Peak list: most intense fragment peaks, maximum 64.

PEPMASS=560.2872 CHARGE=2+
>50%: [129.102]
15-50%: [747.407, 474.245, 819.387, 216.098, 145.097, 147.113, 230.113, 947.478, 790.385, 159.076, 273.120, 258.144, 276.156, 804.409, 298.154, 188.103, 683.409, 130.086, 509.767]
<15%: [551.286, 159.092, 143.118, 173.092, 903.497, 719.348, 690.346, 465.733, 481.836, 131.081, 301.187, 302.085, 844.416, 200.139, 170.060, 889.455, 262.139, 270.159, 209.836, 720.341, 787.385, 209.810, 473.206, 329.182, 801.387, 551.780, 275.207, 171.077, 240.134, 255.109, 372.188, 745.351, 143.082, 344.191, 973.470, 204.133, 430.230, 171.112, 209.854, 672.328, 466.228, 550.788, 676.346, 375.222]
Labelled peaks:
147.113  y1
276.156  y2
375.222  y3
690.346  y5
819.387  y6
947.478  y7
474.245  y7^2
509.767  y8^2
173.092  b2
301.187  b3
430.230  b4
745.351  b6
844.416  b7
973.470  b8
129.102  y1-H2O
130.086  y1-NH3
258.144  y2-H2O
672.328  y5-H2O
465.733  y7-NH3^2
145.097  a2
551.286  parent-H2O^2
551.780  parent-NH3^2
159.092  imm. W
Rank 1: TAKEEWVEK, 99%
Monoisotopic mass: 1118.5608 Da
Error: -0.8 ppm
Cleavages seen: 7 of 8
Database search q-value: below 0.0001
From protein: ATP-dependent DNA helicase (BSQ49_01095, A0A3S6QM28)
Position in protein: 399-407
Protein's organism: Liquorilactobacillus hordei
Likely interfering peptide: SAAVANC(+57.02)QLGK, 2+, precursor 559.78. Ions: b2 159.076, y2 204.133, b3 230.113, b4 329.182, y6 719.348, y7 790.385, y8 889.455

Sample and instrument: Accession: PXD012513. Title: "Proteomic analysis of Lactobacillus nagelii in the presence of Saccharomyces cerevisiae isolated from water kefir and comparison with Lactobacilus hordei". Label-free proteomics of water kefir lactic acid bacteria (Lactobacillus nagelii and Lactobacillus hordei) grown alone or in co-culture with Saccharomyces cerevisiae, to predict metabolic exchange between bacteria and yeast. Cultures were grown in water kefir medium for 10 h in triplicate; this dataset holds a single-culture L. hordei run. Cultures TCA-precipitated, acetone washed, urea lysis with glass-bead disruption, DTT reduction, chloroacetamide alkylation, trypsin digestion, C18 desalting; nanoLC C18 120 min gradient on Q Exactive HF, data-dependent HCD, label-free. Enzyme: trypsin. The instrument in this experiment was Q Exactive HF; ions were fragmented by HCD.